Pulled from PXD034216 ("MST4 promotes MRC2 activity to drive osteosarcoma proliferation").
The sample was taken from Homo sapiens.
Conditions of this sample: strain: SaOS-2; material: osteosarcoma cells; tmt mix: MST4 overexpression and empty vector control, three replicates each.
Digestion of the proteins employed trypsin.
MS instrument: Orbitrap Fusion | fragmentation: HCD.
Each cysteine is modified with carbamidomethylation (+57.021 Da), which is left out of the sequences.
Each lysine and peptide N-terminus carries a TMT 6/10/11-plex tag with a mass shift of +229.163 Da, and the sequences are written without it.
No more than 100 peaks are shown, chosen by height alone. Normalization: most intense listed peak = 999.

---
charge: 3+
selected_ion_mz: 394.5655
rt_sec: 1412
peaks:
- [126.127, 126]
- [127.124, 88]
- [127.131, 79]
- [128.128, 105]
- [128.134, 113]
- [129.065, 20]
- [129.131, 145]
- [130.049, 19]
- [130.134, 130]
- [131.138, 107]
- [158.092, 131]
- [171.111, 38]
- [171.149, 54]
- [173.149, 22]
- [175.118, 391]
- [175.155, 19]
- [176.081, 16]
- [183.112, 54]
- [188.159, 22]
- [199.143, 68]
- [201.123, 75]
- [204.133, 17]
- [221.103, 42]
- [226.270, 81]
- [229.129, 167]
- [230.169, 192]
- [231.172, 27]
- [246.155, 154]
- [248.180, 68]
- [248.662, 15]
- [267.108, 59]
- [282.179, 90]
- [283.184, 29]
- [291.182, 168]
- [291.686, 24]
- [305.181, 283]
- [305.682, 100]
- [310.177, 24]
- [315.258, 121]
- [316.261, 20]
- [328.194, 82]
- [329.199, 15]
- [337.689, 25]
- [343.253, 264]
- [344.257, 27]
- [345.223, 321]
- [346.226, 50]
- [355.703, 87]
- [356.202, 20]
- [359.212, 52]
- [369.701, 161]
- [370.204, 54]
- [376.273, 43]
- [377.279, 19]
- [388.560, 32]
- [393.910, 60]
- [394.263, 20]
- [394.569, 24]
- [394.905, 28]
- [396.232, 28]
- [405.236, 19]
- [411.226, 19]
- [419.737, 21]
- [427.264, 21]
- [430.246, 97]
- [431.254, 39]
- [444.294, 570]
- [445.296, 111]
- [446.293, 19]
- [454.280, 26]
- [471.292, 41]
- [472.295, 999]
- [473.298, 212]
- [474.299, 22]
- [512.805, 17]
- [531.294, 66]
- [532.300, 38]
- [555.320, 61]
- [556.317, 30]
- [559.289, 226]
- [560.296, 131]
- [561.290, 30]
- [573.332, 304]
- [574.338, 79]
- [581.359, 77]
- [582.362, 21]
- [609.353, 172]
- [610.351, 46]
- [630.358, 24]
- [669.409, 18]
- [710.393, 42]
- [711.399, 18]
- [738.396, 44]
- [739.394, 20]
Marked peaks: y1 +R at 175.118; y2 +A at 246.155; y3 +V at 345.223; y4 +V at 444.294; y5 +E at 573.332; y6 +H at 710.393; y6++ at 355.703; b1 +L at 343.253; b2 +E at 472.295; b3 +H at 609.353; b3++ at 305.181; b4 +E at 738.396; b4++ at 369.701; y1-NH3 at 158.092; y2-NH3 at 229.129; y3-NH3 at 328.194; y4-NH3 at 427.264; y5-H2O at 555.320; b2-H2O at 454.280; a1 at 315.258; a3 at 581.359; precursor-H2O+++ at 388.560; internal VA at 171.111; internal VV-CO at 171.149; internal VV at 199.143; internal EH at 267.108; whole tag at 230.169; tag reporter at 126.127; tag reporter at 127.124; tag reporter at 127.131; tag reporter at 128.128; tag reporter at 128.134; tag reporter at 129.131; tag reporter at 130.134; tag reporter at 131.138; whole tag isotope at 231.172; b3++ isotope at 305.682; a1 isotope at 316.261; y3-NH3 isotope at 329.199; b1 isotope at 344.257; y3 isotope at 346.226; y6++ isotope at 356.202; b4++ isotope at 370.204; y4 isotope at 445.296; b2 isotope at 473.298; b2 2nd isotope at 474.299; y5 isotope at 574.338; a3 isotope at 582.362; b3 isotope at 610.351; y6 isotope at 711.399; b4 isotope at 739.394
Top hit: LEHEVVAR
Confidence in the match: 99%
Precursor mass error: -1.7 ppm
Matched intensity: 77%
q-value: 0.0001
Protein: Chromodomain-helicase-DNA-binding protein 8 (CHD8, Q9HCK8)
Stretches of unproven order: none